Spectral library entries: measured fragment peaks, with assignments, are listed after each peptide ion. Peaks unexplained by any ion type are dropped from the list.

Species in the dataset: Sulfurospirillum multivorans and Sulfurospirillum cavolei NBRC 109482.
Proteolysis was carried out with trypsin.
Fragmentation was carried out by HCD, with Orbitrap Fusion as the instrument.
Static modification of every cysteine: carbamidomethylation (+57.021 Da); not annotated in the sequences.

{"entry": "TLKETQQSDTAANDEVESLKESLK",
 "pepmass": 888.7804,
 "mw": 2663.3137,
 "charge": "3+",
 "peakList": {"129.102": [1000, "y1-H2O"],"130.086": [113, "y1-NH3"],"147.113": [288, "y1"],"187.144": [609, "a2"],"215.139": [210, "b2"],"230.077": [91, "int. ND"],"260.197": [94, "y2"],"301.114": [84, "int. AND"],"343.234": [106, "b3"],"347.229": [247, "y3"],"359.120": [108, "int. NDE"],"402.745": [80, "y7++"],"454.266": [109, "b4-H2O"],"458.261": [179, "y4-H2O"],"467.267": [105, "y8++"],"472.277": [342, "b4"],"476.272": [299, "y4"],"516.254": [94, "b9++"],"516.801": [164, "y9++"],"557.773": [188, "b10-H2O++"],"566.779": [261, "b10++"],"573.325": [193, "b5"],"581.323": [128, "y10++"],"593.292": [141, "b11-H2O++"],"602.297": [79, "b11++"],"604.367": [317, "y5"],"638.837": [111, "y11++"],"695.858": [234, "y12++"],"701.384": [228, "b6"],"717.452": [170, "y6"],"731.376": [225, "y13++"],"752.351": [145, "b14++"],"766.895": [94, "y14++"],"804.484": [513, "y7"],"816.872": [101, "b15++"],"817.406": [413, "y22+++"],"829.443": [208, "b7"],"874.934": [84, "y16++"],"882.777": [167, "p-H2O+++"],"883.109": [362, "p-NH3+++"],"915.517": [147, "y8-H2O"],"916.475": [82, "b8"],"918.452": [180, "y17++"],"933.527": [964, "y8"],"973.969": [143, "y18-NH3++"],"982.478": [119, "y18++"],"1031.502": [217, "b9"],"1032.595": [557, "y9"],"1037.996": [152, "y19-NH3++"],"1097.031": [288, "y20++"],"1132.552": [86, "b10"],"1143.627": [79, "y10-H2O"],"1152.547": [97, "y21-H2O++"],"1161.552": [296, "y21++"],"1161.638": [254, "y10"],"1203.585": [188, "b11"],"1225.600": [225, "y22++"],"1274.625": [144, "b12"],"1276.666": [264, "y11"],"1390.708": [275, "y12"],"1461.745": [197, "y13"]}}
Estimated confidence: 0.99

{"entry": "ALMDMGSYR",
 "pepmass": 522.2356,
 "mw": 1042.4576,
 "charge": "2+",
 "peakList": {"136.076": [31, "imm Y"],"157.134": [806, "a2"],"158.092": [13, "y1-NH3"],"175.119": [72, "y1"],"185.129": [402, "b2"],"217.137": [52, "int. LM-CO"],"219.080": [42, "int. MD-CO"],"245.132": [17, "int. LM"],"247.075": [118, "int. MD"],"316.169": [15, "b3"],"321.156": [27, "y2-NH3"],"338.183": [24, "y2"],"360.159": [26, "int. LMD"],"378.116": [15, "int. MDM"],"425.215": [38, "y3"],"430.176": [22, "y7++"],"431.197": [41, "b4"],"465.210": [23, "y4-NH3"],"482.237": [343, "y4"],"596.251": [16, "y5-NH3"],"613.278": [633, "y5"],"710.295": [23, "y6-H2O"],"711.275": [15, "y6-NH3"],"728.305": [807, "y6"],"841.335": [27, "y7-H2O"],"842.317": [14, "y7-NH3"],"859.346": [1000, "y7"],"972.430": [23, "y8"]}}
Estimated confidence: 0.99

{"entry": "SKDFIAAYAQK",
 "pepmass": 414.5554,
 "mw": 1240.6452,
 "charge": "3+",
 "peakList": {"129.102": [501, "y1-H2O"],"130.086": [121, "y1-NH3"],"136.076": [1000, "imm Y"],"143.082": [116, "int. AA"],"147.113": [309, "y1"],"198.124": [67, "b2-H2O"],"200.103": [264, "int. AQ"],"207.113": [466, "int. AY-CO"],"216.134": [234, "b2"],"235.108": [639, "int. AY"],"255.140": [84, "y4++"],"257.161": [346, "y2-H2O"],"258.145": [678, "y2-NH3"],"263.103": [226, "int. DF"],"275.171": [375, "y2"],"306.145": [405, "int. AAY"],"313.151": [208, "b3-H2O"],"329.182": [73, "y3-NH3"],"331.161": [351, "b3"],"346.209": [921, "y3"],"363.166": [141, "int. YAQ"],"376.187": [154, "int. DFI"],"377.181": [135, "int. AAYA"],"391.198": [85, "int. KDF"],"434.203": [56, "int. AYAQ"],"447.224": [53, "int. DFIA"],"450.235": [182, "a4"],"460.220": [109, "b4-H2O"],"478.230": [798, "b4"],"492.246": [74, "y4-NH3"],"509.272": [929, "y4"],"563.320": [155, "a5"],"580.310": [783, "y5"],"591.315": [251, "b5"],"634.357": [63, "a6"],"651.347": [706, "y6"],"662.352": [128, "b6"]}}
Estimated confidence: 0.99